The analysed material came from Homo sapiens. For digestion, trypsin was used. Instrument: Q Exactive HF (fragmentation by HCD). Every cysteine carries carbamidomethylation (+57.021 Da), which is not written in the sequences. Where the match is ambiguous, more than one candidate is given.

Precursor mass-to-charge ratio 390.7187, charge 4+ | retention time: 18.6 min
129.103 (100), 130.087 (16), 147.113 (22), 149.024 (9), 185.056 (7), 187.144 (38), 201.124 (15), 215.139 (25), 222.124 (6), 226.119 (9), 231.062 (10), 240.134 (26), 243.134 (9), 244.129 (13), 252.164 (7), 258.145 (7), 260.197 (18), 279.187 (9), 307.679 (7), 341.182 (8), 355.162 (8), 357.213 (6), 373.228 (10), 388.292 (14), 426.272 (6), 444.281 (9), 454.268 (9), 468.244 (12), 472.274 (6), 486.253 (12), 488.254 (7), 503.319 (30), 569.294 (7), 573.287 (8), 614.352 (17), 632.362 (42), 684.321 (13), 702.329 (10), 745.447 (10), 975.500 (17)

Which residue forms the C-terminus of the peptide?
Lysine, K.

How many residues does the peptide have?
The peptide is 13 residues long.

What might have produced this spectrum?
LEKTIDDLEDKLK (confident)

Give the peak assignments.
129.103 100 y1-H2O
130.087 16 y1-NH3
147.113 22 y1
149.024 9 ?
185.056 7 ?
187.144 38 ?
201.124 15 ?
215.139 25 a2
222.124 6 ?
226.119 9 ?
231.062 10 int. DD
240.134 26 int. EK-H2O
243.134 9 b2
244.129 13 int. DK
252.164 7 y4(2+)
258.145 7 int. EK
260.197 18 y2
279.187 9 ?
307.679 7 y5-H2O(2+)
341.182 8 ?
355.162 8 ?
357.213 6 int. DKL
373.228 10 y6(2+)
388.292 14 y3
426.272 6 ?
444.281 9 a4
454.268 9 b4-H2O
468.244 12 ?
472.274 6 b4
486.253 12 ?
488.254 7 y8(2+)
503.319 30 y4
569.294 7 ?
573.287 8 ?
614.352 17 y5-H2O
632.362 42 y5
684.321 13 ?
702.329 10 ?
745.447 10 y6
975.500 17 y8

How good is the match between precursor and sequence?
Compared with the calculated m/z (390.7186), the error amounts to +0.2 ppm.

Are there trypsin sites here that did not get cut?
The count is 2, after K3 and K11.

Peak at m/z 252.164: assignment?
The peak at m/z 252.164 is assigned to y4(2+), which represents the last 4 residues (DKLK), charge 2+.